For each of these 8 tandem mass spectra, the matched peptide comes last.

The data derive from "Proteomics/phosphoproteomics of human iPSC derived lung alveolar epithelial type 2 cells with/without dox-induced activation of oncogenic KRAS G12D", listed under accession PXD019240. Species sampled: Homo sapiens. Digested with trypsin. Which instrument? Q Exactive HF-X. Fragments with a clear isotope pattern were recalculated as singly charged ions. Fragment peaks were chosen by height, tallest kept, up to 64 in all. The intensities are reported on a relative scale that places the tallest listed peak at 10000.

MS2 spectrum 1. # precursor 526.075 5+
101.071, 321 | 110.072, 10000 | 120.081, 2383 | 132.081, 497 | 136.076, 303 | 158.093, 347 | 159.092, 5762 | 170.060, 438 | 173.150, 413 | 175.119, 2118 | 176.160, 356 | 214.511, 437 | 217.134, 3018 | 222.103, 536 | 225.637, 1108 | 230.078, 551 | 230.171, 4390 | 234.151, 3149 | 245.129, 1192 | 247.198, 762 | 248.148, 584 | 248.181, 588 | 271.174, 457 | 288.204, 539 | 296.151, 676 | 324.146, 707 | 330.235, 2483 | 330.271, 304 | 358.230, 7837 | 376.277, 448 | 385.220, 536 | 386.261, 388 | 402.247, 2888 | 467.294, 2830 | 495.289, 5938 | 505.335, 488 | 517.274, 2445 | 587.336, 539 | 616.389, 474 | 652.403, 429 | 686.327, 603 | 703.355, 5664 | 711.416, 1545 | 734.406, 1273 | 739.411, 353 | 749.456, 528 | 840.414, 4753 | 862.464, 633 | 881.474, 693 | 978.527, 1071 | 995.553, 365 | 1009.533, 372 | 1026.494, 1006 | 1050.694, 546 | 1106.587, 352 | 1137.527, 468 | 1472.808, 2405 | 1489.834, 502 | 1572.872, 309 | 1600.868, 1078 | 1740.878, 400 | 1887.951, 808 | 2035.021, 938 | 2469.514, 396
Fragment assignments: 110.072 = imm H | 358.230 = b1 | 495.289 = b2 | 159.092 = imm W | 703.355 = y5 | 840.414 = y6 | 230.171 = cleaved tag | 217.134 = int PF-CO | 402.247 = y3 | 467.294 = a2 | 330.235 = a1 | 517.274 = y4 | 1472.808 = b8 | 120.081 = imm F | 175.119 = y1 | 711.416 = a4 | 734.406 = int FK(tmt)ND | 245.129 = int PF | 1600.868 = b9 | 978.527 = int PFFK(tmt)ND | 1026.494 = y7 | 2035.021 = y13 | 1887.951 = y12 | 324.146 = int WH | 296.151 = int WH-CO | 686.327 = y5-NH3 | 248.148 = b2++ | 230.078 = int ND | 587.336 = int K(tmt)ND | 288.204 = y2 | 385.220 = y3-NH3 | 749.456 = int PFFK(tmt) | 505.335 = int FK(tmt) | 1137.527 = y8-NH3 | 271.174 = y2-NH3 | 652.403 = int FFK(tmt) | 1740.878 = y11 | 739.411 = b4 | 158.093 = y1-NH3 | 101.071 = imm Q | 1572.872 = a9
Possible sequences: {"(tmt)-QHPFFK(tmt)NDQWHWDNIR": 0.99}
Modified residues: a TMT 6/10/11-plex tag on the N-terminus and a TMT 6/10/11-plex tag on K6
Theoretical neutral mass: 2625.3395 Da
Protein match: Rho-associated protein kinase 2 (ROCK2, O75116)
Species: Homo sapiens
Stretches of unproven order: K6-D8

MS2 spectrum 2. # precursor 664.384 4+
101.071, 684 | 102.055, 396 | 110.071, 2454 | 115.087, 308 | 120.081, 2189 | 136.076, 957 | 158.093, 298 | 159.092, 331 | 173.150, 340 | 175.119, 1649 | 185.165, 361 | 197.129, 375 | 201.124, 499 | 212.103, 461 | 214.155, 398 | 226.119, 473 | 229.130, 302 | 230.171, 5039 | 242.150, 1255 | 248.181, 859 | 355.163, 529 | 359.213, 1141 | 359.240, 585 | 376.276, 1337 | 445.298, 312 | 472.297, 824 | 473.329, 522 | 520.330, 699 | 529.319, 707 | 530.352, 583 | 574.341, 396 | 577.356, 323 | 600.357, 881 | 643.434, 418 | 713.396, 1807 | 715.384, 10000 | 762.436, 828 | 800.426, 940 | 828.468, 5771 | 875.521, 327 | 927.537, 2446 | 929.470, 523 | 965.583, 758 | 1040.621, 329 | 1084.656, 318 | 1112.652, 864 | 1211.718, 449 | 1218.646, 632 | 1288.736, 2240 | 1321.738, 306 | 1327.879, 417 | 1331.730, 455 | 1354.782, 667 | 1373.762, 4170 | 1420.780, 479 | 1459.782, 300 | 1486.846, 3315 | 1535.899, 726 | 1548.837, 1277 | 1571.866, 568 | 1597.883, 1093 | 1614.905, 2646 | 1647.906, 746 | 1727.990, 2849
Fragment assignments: 715.384 = b5 | 828.468 = b6 | 230.171 = cleaved tag | 1373.762 = y10 | 1486.846 = y11 | 1727.990 = y13 | 1614.905 = y12 | 927.537 = b7 | 713.396 = y6 | 175.119 = y1 | 242.150 = int LQ | 359.213 = b1 | 1597.883 = y12-NH3 | 800.426 = y7 | 600.357 = b4 | 472.297 = b2 | 529.319 = b3 | 101.071 = imm Q | 359.240 = y3 | 355.163 = int PQE | 929.470 = y8 | 201.124 = int IS | 226.119 = int PQ | 214.155 = int LQ-CO | 102.055 = imm E | 574.341 = int SK(tmt)E | 1040.621 = b8 | 445.298 = int SK(tmt) | 229.130 = y2-NH3 | 158.093 = y1-NH3
Possible sequences: {"(tmt)-EIGADLVLQISK(tmt)ESPQEIAR": 0.99}
Modified residues: a TMT 6/10/11-plex tag on the N-terminus and a TMT 6/10/11-plex tag on K12
Theoretical neutral mass: 2653.5056 Da
Protein match: Sorbitol dehydrogenase (SORD, Q00796)
Species: Homo sapiens
Stretches of unproven order: S11-K12, P15-E17, I18-A19

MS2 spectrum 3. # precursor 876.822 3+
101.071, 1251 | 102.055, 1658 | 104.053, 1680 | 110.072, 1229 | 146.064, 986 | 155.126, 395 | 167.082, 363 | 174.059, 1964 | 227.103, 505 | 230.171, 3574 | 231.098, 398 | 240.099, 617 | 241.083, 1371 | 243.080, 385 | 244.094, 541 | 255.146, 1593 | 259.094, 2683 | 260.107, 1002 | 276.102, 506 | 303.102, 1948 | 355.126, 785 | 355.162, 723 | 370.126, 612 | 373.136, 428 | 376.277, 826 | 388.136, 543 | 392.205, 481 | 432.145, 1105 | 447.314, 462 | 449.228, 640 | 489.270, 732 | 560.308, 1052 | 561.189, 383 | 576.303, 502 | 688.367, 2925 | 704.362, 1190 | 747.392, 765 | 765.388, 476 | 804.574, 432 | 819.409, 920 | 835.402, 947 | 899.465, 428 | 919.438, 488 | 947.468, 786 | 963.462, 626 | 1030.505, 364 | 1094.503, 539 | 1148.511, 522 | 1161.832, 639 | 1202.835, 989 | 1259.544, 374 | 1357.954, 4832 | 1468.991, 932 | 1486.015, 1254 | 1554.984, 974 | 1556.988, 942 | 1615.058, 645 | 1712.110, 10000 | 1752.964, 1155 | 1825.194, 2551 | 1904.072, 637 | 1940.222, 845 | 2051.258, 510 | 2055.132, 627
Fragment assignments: 1712.110 = y9 | 1357.954 = y6 | 230.171 = cleaved tag | 259.094 = int EE | 1825.194 = y10 | 174.059 = b1 | 303.102 = b2 | 104.053 = imm M | 102.055 = imm E | 241.083 = int EE-H2O | 1486.015 = y7 | 101.071 = imm Q | 432.145 = b3 | 146.064 = a1 | 1468.991 = y7-NH3 | 1940.222 = y11 | 376.277 = y1 | 355.126 = int EQD-H2O | 355.162 = int PEQ | 1615.058 = y8 | 1161.832 = y4 | 370.126 = int EEE-H2O | 388.136 = int EEE | 244.094 = int QD | 2051.258 = y12-NH3 | 227.103 = int PE | 447.314 = y2 | 804.574 = y3 | 373.136 = int EQD | 231.098 = int EE-CO | 561.189 = b4
Possible sequences: {"(ac)-MEEEQDLPEQPVK(tmt)K(tmt)AK(tmt)": 0.99}
Modified residues: acetylation on the N-terminus, a TMT 6/10/11-plex tag on K13, a TMT 6/10/11-plex tag on K14 and a TMT 6/10/11-plex tag on K16
Theoretical neutral mass: 2627.4449 Da
Protein match: Protein phosphatase EYA3 (EYA3, Q99504)
Species: Homo sapiens
Stretches of unproven order: P11-V12

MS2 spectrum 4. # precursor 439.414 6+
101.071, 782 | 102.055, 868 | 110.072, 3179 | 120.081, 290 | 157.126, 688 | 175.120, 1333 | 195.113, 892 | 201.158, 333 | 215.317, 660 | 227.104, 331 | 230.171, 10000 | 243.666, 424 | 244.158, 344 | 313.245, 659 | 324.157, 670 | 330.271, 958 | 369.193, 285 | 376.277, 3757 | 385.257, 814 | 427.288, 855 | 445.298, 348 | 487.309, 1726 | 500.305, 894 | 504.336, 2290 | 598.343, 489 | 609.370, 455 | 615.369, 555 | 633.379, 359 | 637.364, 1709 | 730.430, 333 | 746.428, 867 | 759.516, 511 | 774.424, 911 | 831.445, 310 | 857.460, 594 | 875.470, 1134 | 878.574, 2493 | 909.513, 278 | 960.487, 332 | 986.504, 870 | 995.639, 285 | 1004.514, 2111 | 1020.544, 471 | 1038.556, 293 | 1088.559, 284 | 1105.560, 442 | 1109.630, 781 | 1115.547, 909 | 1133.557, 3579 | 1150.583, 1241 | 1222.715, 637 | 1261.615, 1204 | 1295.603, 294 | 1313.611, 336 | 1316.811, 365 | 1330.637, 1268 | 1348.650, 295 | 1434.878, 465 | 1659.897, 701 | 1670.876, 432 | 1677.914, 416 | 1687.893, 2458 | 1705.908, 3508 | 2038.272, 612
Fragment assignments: 230.171 = cleaved tag | 376.277 = y1 | 1133.557 = b8 | 1705.908 = b11 | 110.072 = imm H | 1687.893 = b11-H2O | 504.336 = y2 | 1004.514 = b7 | 487.309 = y2-NH3 | 637.364 = b4 | 1330.637 = b10-H2O | 1261.615 = b9 | 875.470 = b6 | 774.424 = b5 | 1115.547 = b8-H2O | 500.305 = b3 | 195.113 = int PP | 986.504 = b7-H2O | 102.055 = imm E | 746.428 = a5 | 427.288 = int SK(tmt)-H2O | 101.071 = imm Q | 324.157 = int PPE | 857.460 = b6-H2O | 615.369 = y3-H2O | 609.370 = a4 | 1105.560 = a8 | 1677.914 = a11 | 633.379 = y3 | 445.298 = int SK(tmt) | 244.158 = y2-NH3++ | 730.430 = y4 | 227.104 = int PE | 1348.650 = b10
Possible sequences: {"(tmt)-AAQHHTEEQSK(tmt)VPPEQK(tmt)": 0.99}
Modified residues: a TMT 6/10/11-plex tag on the N-terminus, a TMT 6/10/11-plex tag on K11 and a TMT 6/10/11-plex tag on K17
Theoretical neutral mass: 2630.4385 Da
Protein match: RNA-binding protein 28 (RBM28, Q9NW13)
Species: Homo sapiens
Stretches of unproven order: A1-Q3, V12-P13

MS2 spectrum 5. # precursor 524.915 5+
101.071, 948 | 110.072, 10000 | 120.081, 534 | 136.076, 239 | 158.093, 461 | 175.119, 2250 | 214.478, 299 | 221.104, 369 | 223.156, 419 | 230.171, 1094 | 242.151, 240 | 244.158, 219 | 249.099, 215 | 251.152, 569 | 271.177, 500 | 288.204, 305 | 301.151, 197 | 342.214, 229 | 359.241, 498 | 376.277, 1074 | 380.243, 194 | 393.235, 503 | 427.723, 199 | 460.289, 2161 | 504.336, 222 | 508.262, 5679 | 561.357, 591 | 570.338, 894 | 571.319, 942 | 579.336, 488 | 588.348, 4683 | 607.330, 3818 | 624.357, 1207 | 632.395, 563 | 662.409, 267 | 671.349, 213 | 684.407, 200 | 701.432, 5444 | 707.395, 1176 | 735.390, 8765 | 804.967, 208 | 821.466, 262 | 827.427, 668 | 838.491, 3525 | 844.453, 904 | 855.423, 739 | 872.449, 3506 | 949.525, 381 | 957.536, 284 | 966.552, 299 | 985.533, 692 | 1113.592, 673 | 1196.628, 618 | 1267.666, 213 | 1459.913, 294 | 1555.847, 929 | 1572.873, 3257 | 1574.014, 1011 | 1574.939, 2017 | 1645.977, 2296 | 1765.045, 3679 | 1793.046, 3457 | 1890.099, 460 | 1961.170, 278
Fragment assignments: 1765.045 = a10 | 1793.046 = b10 | 1645.977 = b9 | 1574.939 = b8 | 230.171 = cleaved tag | 376.277 = y1 | 101.071 = imm Q | 561.357 = y3 | 632.395 = y4 | 120.081 = imm F | 1890.099 = b11 | 1459.913 = b7 | 504.336 = y2 | 244.158 = y2-NH3++
Possible sequences: {"(tmt)-IESEK(tmt)GK(tmt)DAFPVAGQK(tmt)": 0.90}
Modified residues: a TMT 6/10/11-plex tag on the N-terminus, a TMT 6/10/11-plex tag on K5, a TMT 6/10/11-plex tag on K7 and a TMT 6/10/11-plex tag on K16
Theoretical neutral mass: 2619.5407 Da
Protein match: UV excision repair protein RAD23 homolog B (RAD23B, P54727)
Species: Homo sapiens
Stretches of unproven order: I1-K7

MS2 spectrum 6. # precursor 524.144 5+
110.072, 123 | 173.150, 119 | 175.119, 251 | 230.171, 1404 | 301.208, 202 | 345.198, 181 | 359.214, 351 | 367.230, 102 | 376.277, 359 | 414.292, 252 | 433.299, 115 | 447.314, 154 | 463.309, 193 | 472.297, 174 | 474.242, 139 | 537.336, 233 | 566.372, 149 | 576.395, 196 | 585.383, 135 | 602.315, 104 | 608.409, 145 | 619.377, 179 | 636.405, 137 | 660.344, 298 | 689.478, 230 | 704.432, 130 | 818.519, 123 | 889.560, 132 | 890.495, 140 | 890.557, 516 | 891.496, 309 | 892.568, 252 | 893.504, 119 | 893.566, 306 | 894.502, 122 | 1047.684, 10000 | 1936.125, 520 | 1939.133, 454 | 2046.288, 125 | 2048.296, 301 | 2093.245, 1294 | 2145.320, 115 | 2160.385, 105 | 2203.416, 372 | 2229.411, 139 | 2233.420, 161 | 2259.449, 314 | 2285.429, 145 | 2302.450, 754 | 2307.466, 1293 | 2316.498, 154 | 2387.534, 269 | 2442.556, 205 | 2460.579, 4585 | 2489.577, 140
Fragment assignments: 230.171 = cleaved tag | 2203.416 = y11 | 376.277 = y1 | 414.292 = b2 | 301.208 = b1 | 2316.498 = y12 | 447.314 = y2
Possible sequences: {"(tmt)-ALPFK(tmt)NK(tmt)PK(tmt)TQAK(tmt)": 0.90}
Modified residues: a TMT 6/10/11-plex tag on the N-terminus, a TMT 6/10/11-plex tag on K5, a TMT 6/10/11-plex tag on K7, a TMT 6/10/11-plex tag on K9 and a TMT 6/10/11-plex tag on K13
Theoretical neutral mass: 2615.6865 Da
Protein match: Ribosome biogenesis protein BMS1 homolog (BMS1, Q14692)
Species: Homo sapiens
Stretches of unproven order: P3-Q11

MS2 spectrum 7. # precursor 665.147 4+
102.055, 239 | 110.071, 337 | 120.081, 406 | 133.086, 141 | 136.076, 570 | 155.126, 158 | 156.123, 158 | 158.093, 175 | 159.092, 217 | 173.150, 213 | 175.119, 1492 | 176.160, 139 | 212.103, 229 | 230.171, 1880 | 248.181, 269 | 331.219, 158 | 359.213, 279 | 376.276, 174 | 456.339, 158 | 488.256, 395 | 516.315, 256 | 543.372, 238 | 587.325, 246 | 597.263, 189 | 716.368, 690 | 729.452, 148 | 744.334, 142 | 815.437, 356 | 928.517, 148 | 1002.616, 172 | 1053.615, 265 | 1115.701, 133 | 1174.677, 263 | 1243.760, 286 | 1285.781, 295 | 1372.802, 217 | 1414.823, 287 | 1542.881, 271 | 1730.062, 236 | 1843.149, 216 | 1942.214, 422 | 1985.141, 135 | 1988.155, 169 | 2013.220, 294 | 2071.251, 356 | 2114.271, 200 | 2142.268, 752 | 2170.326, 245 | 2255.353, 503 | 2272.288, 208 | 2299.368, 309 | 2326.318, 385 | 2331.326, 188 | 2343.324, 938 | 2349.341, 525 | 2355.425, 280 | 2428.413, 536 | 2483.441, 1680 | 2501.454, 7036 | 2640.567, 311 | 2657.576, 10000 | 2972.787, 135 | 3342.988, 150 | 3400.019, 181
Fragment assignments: 2657.576 = precursor | 230.171 = cleaved tag | 175.119 = y1 | 2142.268 = b12 | 716.368 = b4 | 2255.353 = b13 | 1942.214 = y12 | 488.256 = b2 | 815.437 = b5 | 2071.251 = y13 | 2299.368 = y15 | 1285.781 = b7 | 2013.220 = b11 | 1414.823 = b8 | 1243.760 = y8 | 359.213 = b1 | 1542.881 = b9 | 516.315 = y4 | 587.325 = b3 | 2170.326 = y14 | 102.055 = imm E | 1730.062 = y10 | 1372.802 = y9 | 1843.149 = y11 | 2114.271 = a12 | 158.093 = y1-NH3 | 1002.616 = y6 | 331.219 = a1 | 928.517 = b6 | 1115.701 = y7
Possible sequences: {"(tmt)-EEVEVLK(tmt)EQIK(tmt)ELVER": 0.99}
Modified residues: a TMT 6/10/11-plex tag on the N-terminus, a TMT 6/10/11-plex tag on K7 and a TMT 6/10/11-plex tag on K11
Theoretical neutral mass: 2656.5620 Da
Protein match: TSC22 domain family protein 2 (TSC22D2, O75157)
Species: Homo sapiens
Stretches of unproven order: V14-E15

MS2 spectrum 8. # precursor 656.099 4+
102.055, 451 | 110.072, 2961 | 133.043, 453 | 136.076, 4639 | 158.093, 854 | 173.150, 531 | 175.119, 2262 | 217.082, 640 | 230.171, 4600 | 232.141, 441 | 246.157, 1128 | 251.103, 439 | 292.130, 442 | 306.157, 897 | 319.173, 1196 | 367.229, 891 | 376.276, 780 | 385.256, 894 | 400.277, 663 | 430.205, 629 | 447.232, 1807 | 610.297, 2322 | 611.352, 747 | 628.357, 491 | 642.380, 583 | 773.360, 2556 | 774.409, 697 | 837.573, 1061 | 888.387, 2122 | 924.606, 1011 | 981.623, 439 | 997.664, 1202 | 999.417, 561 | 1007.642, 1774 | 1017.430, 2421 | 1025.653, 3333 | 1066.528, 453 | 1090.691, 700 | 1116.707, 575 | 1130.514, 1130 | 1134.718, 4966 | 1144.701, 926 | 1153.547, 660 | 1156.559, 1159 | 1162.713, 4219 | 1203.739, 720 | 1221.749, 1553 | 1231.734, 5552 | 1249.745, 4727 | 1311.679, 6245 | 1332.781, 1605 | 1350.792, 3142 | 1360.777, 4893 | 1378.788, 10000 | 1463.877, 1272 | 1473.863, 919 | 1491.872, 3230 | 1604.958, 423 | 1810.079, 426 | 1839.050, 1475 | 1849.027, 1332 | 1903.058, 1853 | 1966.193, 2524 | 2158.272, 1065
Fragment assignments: 1378.788 = b8 | 1231.734 = b7-H2O | 1134.718 = a6 | 1360.777 = b8-H2O | 1249.745 = b7 | 136.076 = imm Y | 230.171 = cleaved tag | 1162.713 = b6 | 1025.653 = b5 | 1491.872 = b9 | 1350.792 = a8 | 110.072 = imm H | 773.360 = y6 | 1017.430 = y8 | 610.297 = y5 | 175.119 = y1 | 888.387 = y7 | 447.232 = y4 | 1007.642 = b5-H2O | 1221.749 = a7 | 1849.027 = b12 | 1463.877 = a9 | 997.664 = a5 | 319.173 = y3 | 1130.514 = y9 | 837.573 = b3 | 924.606 = b4 | 1144.701 = b6-H2O | 1473.863 = b9-H2O | 367.229 = b1 | 158.093 = y1-NH3 | 217.082 = int SE | 430.205 = y4-NH3 | 999.417 = y8-H2O | 102.055 = imm E | 292.130 = int YQ | 232.141 = y2 | 1604.958 = b10
Possible sequences: {"(tmt)-HLK(tmt)STHSELLEDYYQSGR": 0.99}
Modified residues: a TMT 6/10/11-plex tag on the N-terminus and a TMT 6/10/11-plex tag on K3
Theoretical neutral mass: 2620.3651 Da
Protein match: ATP-binding cassette sub-family D member 3 (ABCD3, P28288)
Species: Homo sapiens
Stretches of unproven order: L2-K3